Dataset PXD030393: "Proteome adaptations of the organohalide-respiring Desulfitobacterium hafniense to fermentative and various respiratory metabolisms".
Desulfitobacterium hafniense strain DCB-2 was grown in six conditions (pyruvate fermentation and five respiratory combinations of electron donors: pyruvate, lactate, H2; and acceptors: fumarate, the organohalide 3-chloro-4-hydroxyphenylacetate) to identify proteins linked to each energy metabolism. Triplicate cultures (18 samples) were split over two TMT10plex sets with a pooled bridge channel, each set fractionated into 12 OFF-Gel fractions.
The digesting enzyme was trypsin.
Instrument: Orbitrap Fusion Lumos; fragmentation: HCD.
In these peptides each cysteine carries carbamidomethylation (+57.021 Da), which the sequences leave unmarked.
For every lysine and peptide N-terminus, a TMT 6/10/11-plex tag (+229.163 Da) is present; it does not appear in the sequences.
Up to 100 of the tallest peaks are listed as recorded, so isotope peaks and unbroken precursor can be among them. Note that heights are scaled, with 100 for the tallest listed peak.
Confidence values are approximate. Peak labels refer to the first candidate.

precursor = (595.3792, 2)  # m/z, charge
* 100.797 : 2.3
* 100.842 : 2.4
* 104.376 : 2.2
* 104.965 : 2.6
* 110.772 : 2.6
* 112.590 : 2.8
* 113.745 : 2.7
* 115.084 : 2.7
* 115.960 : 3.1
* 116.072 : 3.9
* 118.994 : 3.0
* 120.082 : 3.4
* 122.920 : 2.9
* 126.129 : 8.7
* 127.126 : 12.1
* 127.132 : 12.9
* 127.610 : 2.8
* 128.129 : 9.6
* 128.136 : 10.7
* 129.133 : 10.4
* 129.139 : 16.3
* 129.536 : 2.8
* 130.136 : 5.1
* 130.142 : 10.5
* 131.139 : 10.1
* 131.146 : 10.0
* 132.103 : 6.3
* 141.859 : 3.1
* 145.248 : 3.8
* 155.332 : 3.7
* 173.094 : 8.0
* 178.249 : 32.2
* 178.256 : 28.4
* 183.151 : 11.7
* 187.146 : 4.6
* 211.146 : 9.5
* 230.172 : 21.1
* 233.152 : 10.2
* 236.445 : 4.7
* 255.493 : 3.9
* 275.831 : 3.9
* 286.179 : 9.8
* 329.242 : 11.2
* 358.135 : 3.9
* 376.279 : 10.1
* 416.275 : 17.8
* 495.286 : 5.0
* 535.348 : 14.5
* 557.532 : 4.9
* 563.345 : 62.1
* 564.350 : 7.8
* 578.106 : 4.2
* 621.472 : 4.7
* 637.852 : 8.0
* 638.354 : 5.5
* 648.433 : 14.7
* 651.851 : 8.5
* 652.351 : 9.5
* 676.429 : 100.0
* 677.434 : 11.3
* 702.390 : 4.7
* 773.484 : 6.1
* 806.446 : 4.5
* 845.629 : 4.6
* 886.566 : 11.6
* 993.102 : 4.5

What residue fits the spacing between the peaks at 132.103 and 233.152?
The separation is 101.049, consistent with threonine (T) at residue mass 101.048.

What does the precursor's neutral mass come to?
Taking the proton mass 1.00728 off the m/z and then multiplying by 2 gives 1188.744 Da.

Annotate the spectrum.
[(132.103, "y1"), (233.152, "y2"), (329.242, "b1"), (416.275, "b2"), (563.345, "b3"), (676.429, "b4"), (773.484, "b5"), (886.566, "b6"), (286.179, "y3-H2O"), (535.348, "a3"), (648.433, "a4"), (173.094, "int AT"), (183.151, "int LP-CO"), (211.146, "int LP"), (120.082, "imm F"), (230.172, "cleaved tag"), (126.129, "reporter ion"), (127.126, "reporter ion"), (127.132, "reporter ion"), (128.129, "reporter ion"), (128.136, "reporter ion"), (129.133, "reporter ion"), (129.139, "reporter ion"), (130.136, "reporter ion"), (130.142, "reporter ion"), (131.139, "reporter ion"), (131.146, "reporter ion"), (564.350, "b3 iso1"), (677.434, "b4 iso1")]

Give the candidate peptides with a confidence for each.
VSFLPLATL (99%)

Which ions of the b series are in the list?
b1, b2, b3, b4, b5 and b6.

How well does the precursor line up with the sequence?
We calculate m/z 595.3733, so the error is +9.9 ppm.